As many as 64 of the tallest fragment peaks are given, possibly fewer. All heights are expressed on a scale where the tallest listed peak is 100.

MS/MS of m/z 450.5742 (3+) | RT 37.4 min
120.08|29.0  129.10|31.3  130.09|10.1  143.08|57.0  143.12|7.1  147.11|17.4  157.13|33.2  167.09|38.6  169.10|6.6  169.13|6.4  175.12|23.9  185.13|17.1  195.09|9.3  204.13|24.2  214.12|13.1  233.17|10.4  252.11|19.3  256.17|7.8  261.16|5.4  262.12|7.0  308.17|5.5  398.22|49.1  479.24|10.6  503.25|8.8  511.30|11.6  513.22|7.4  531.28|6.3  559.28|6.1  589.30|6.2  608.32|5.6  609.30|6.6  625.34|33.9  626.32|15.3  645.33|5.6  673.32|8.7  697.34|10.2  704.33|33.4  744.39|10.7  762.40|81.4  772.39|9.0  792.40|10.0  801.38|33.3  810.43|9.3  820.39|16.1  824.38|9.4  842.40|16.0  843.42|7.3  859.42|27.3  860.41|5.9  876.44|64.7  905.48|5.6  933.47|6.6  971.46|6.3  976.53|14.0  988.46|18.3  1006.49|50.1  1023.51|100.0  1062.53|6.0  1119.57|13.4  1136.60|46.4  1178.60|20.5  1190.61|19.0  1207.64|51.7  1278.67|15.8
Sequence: AAALFNHNIH(cam)GK (likely, 75%); none of these (long shot, 25%)
Measured neutral mass: 1348.701 Da
Matched peaks: 147.11 = y1 +K, 204.13 = y2 +G, 398.22 = y3 +H(cam), 511.30 = y4 +I, 625.34 = y5 +N, 762.40 = y6 +H, 876.44 = y7 +N, 1023.51 = y8 +F, 1136.60 = y9 +L, 1207.64 = y10 +A, 1278.67 = y11 +A, 143.08 = b2 +AA, 214.12 = b3 +A, 129.10 = y1-H2O, 130.09 = y1-NH3, 608.32 = y5-NH3, 859.42 = y7-NH3, 1006.49 = y8-NH3, 1119.57 = y9-NH3, 1190.61 = y10-NH3, 157.13 = internal AL-CO, 185.13 = internal AL, 233.17 = internal LF-CO, 252.11 = internal NH, 256.17 = internal AAL, 261.16 = internal LF, 262.12 = internal FN, 308.17 = internal IH(cam), 479.24 = internal NHNI, 513.22 = internal FNHN, 559.28 = internal HNIH(cam)

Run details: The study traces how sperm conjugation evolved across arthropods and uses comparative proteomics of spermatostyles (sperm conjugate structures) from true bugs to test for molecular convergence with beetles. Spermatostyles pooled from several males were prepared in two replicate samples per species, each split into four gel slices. Sample conditions: organism: Cuerna striata; material: spermatostyles (pooled from several males); extract: SDS-PAGE gel slice, in-gel tryptic digest; fraction: gel slice 2. The proteins were cleaved with trypsin. Acquisition was done on Orbitrap Fusion Lumos.